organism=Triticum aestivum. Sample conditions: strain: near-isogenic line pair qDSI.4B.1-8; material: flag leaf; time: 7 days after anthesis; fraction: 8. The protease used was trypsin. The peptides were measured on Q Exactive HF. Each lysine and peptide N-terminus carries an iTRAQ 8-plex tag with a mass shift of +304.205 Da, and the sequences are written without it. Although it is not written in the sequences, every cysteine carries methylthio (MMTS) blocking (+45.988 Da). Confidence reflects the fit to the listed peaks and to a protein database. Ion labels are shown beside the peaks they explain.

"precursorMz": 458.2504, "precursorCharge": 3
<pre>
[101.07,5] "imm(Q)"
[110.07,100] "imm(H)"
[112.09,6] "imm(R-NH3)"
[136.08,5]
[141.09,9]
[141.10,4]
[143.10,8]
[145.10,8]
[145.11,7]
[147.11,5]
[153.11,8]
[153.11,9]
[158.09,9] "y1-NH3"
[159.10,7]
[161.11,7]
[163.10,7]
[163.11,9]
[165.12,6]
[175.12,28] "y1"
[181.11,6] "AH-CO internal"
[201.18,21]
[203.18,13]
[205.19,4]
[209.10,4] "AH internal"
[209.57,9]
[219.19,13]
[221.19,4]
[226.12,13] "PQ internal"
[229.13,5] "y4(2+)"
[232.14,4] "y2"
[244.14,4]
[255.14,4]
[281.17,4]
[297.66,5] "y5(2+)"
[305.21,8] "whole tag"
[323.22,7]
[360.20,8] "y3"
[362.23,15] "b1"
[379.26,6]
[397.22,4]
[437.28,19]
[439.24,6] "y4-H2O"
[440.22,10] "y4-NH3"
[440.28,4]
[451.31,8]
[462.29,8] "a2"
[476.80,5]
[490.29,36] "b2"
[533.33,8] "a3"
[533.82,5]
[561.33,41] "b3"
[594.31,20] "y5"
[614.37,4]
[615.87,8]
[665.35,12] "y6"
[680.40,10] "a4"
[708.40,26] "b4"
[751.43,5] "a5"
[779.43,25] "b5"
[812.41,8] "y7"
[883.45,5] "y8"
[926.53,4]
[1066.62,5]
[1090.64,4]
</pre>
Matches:
#1 GQAFAHPQGR | confident
Mods: only the fixed ones
Chemical formula: C53[13C]7H93N20[15N]O16
Calculated mass: 1371.7314 Da
Precursor error: -1.5 ppm
Bond coverage: 9 of 9